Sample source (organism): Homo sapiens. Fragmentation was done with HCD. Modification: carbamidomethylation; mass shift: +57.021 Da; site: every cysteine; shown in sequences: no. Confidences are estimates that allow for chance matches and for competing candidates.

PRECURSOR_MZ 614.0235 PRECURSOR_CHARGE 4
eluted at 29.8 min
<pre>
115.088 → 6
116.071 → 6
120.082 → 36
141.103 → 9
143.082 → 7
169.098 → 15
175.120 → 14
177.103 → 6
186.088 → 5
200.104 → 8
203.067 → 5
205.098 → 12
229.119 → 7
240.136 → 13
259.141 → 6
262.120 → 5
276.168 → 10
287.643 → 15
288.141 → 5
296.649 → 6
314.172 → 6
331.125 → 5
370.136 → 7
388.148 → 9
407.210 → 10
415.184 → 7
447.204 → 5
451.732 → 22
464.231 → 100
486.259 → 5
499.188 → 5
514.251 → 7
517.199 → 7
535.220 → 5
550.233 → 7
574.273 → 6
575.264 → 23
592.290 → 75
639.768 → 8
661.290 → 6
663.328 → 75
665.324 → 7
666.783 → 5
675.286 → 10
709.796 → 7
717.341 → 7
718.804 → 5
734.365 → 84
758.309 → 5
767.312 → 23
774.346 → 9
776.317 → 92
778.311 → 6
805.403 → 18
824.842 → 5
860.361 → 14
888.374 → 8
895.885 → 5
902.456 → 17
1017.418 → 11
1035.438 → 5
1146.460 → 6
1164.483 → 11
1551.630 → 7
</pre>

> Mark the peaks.
175.120 y_1, 276.168 y_2, 407.210 y_3, 464.231 y_4, 592.290 y_5, 296.649 y_5(2+), 663.328 y_6, 734.365 y_7, 805.403 y_8, 902.456 y_9, 451.732 y_9(2+), 774.346 y_16(2+), 205.098 b_2, 262.120 b_3, 535.220 b_6, 778.311 b_8, 1035.438 b_10, 1164.483 b_11, 639.768 b_13(2+), 675.286 b_14(2+), 718.804 b_15(2+), 1551.630 b_16, 776.317 b_16(2+), 824.842 b_17(2+), 860.361 b_18(2+), 895.885 b_19(2+), 259.141 y_2-NH3, 447.204 y_4-NH3, 575.264 y_5-NH3, 287.643 y_5-H2O(2+), 717.341 y_7-NH3, 709.796 b_15-H2O(2+), 767.312 b_16-H2O(2+), 177.103 a_2, 115.088 int. AA-CO, 141.103 int. PA-CO, 143.082 int. AA, 169.098 int. PA, 186.088 int. QG, 200.104 int. AQ, 203.067 int. SD, 240.136 int. PAA, 331.125 int. GGSE, 120.082 imm. F

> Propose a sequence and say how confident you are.
FGGGSEENKEEGGASDPAAAQGMTR
Probability: 0.99

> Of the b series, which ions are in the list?
b2, b3, b6, b8, b10, b11, b13, b14, b15, b16, b17, b18 and b19.

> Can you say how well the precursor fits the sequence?
Calculation gives m/z 614.0213, hence an error of +3.6 ppm.

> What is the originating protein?
Complexin-4 (CPLX4, Q7Z7G2), residues 18 to 42.